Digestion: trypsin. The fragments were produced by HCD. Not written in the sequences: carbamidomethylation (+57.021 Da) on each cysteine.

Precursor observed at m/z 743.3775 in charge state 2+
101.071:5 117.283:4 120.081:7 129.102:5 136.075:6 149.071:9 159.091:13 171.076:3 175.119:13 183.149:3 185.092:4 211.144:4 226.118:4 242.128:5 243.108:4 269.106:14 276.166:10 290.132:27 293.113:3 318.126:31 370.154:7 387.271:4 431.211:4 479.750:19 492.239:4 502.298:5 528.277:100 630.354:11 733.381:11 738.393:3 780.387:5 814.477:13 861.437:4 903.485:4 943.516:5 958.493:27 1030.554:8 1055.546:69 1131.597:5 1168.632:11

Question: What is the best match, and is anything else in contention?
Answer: WMLPPQGAISETR 99%

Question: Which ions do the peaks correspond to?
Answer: imm. Q at 101.071, imm. W at 159.091, y1 at 175.119, int LP-CO at 183.149, int LP at 211.144, int PQ at 226.118, y2 at 276.166, a2 at 290.132, b2 at 318.126, b3 at 431.211, y9^2 at 479.750, y4 at 492.239, y10^2 at 528.277, y7 at 733.381, y8 at 861.437, y9 at 958.493, y10 at 1055.546, y11 at 1168.632

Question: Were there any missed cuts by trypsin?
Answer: No site was missed.

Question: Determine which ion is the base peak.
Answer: The peak at m/z 528.277 belongs to y10^2, i.e. the last 10 residues (PPQGAISETR), charge 2+.

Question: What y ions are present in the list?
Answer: y1, y2, y4, y7, y8, y9, y10 and y11.

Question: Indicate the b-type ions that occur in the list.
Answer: b2 and b3.